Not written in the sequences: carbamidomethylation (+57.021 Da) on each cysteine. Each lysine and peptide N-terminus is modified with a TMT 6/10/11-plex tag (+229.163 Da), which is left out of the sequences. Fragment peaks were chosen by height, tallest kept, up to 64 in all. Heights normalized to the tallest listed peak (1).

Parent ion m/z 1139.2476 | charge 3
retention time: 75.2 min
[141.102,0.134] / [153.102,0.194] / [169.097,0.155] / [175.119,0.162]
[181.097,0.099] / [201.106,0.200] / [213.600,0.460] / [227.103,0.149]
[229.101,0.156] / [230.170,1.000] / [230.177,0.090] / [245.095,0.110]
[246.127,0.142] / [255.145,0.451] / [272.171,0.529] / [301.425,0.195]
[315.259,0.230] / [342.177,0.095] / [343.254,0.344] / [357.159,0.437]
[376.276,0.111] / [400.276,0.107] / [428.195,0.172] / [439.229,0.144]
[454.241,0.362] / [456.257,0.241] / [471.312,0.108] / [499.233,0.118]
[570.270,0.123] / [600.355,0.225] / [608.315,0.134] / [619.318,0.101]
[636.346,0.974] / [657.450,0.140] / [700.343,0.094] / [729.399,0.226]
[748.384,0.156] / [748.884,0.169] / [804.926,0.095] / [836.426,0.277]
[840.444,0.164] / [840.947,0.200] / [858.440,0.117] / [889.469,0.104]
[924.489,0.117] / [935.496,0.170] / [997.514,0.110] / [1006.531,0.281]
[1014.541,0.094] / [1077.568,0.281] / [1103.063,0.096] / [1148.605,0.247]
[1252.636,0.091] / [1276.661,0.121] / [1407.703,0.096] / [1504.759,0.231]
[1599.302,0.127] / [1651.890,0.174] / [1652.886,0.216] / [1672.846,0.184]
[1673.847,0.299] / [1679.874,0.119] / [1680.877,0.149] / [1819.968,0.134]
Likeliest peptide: LGAEEERPGTPELAPAPMQAAAVAEPM[Oxidation]PSPR
How sure: highly likely
Next best: LGAEEERPGTPELAPAPM[Oxidation]QAAAVAEPMPSPR [less likely]
The site of the modification is ambiguous.
Mass error: +2.8 ppm | Bonds covered: 15 of 30 | From protein: SH3 and multiple ankyrin repeat domains protein 3 (Shank3, Q4ACU6) | Protein's organism: Mus musculus | Observed mass: 3414.721 Da | Residues whose order the peaks leave open: P8-E12, P15-A16, P17-E25, P26-M27, P28-S29
Ions assigned, assuming the first:
  230.170 whole tag
  636.346 y6-CH4SO
  272.171 y2
  255.145 y2-NH3
  357.159 int(PMQ)
  343.254 b1
  1673.847 y17-CH4SO isotope
  1006.531 y10-CH4SO
  1077.568 y11-CH4SO
  836.426 y8-CH4SO
  1148.605 y12-CH4SO
  456.257 y4
  1504.759 y15-CH4SO
  315.259 a1
  729.399 b5
  600.355 b4
  1652.886 a14 isotope
  840.947 b14 2+ isotope
  1672.846 y17-CH4SO
  1651.890 a14
  428.195 int(APMQ)
  935.496 y9-CH4SO
  748.884 b12 2+ isotope
  840.444 b14 2+
  175.119 y1
  748.384 b12 2+
  1680.877 b14 isotope
  439.229 y4-NH3
  570.270 int(PMQAAA)
  1276.661 y13-CH4SO
  1679.874 b14
  499.233 int(PMQAA)
  924.489 b16 2+
  858.440 b6
  997.514 b7-NH3
  471.312 b3
  400.276 b2
  1407.703 y14-CH4SO
  804.926 b13 2+
  342.177 y3-NH3
  700.343 y6
  1014.541 b7
  1252.636 b10-NH3

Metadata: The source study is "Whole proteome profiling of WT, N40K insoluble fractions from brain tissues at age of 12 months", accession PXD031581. Organism(s): Mus musculus. Experimental condition: run type: fraction series; material: hippocampus; time: 12 months of age; extract: RIPA-insoluble fraction (8 M urea, 2% SDS); tmt mix: wild type and N40K transgenic; fraction: 29. enzyme=trypsin. Note that the data were acquired on Q Exactive HF with HCD fragmentation.